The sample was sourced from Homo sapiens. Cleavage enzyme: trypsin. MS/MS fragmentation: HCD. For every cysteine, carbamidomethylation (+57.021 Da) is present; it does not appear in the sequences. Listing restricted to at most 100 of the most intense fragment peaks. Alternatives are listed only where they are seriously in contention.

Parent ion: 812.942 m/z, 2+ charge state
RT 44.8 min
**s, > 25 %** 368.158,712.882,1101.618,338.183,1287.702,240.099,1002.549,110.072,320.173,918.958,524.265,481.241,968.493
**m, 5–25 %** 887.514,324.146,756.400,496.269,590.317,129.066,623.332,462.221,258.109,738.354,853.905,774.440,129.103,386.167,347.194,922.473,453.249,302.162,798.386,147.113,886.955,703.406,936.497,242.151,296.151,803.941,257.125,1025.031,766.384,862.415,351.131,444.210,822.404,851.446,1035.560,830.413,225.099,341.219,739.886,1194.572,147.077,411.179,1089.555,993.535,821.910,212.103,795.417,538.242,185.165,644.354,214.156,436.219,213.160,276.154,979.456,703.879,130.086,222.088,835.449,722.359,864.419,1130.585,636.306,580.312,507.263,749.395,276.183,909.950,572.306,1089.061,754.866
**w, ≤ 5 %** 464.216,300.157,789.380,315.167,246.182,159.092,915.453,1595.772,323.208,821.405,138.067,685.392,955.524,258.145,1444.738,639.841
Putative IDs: {"LSHWVDIALKDAEK": 0.99}
Modified residues: none
Theoretical neutral mass: 1623.8621 Da
Backbone bonds with an ion: 13 of 13
Protein match: tRNA:m(4)X modification enzyme TRM13 homolog (TRMT13, Q9NUP7)
Location: 196-209
Protein's organism: Homo sapiens
Fragment annotation:
110.072,imm. H
129.103,y1-18
130.086,y1-17
147.113,y1
159.092,imm. W
225.099,SH internal
258.145,y2-18
276.154,y2
296.151,HW-28 internal
300.157,DIA internal
315.167,KDA internal
320.173,b3-18
324.146,HW internal
338.183,b3
347.194,y3
411.179,SHW internal
444.210,y4-18
462.221,y4
496.269,a4
524.265,b4
538.242,HWVD internal
572.306,y5-18
590.317,y5
623.332,b5
639.841,b11(2+)
644.354,y11(2+)
685.392,y6-18
703.406,y6
703.879,y12-18(2+)
712.882,y12(2+)
738.354,b6
739.886,b13(2+)
756.400,y13(2+)
774.440,y7
803.941,precursor-18(2+)
851.446,b7
887.514,y8
922.473,b8
1002.549,y9
1035.560,b9
1101.618,y10
1287.702,y11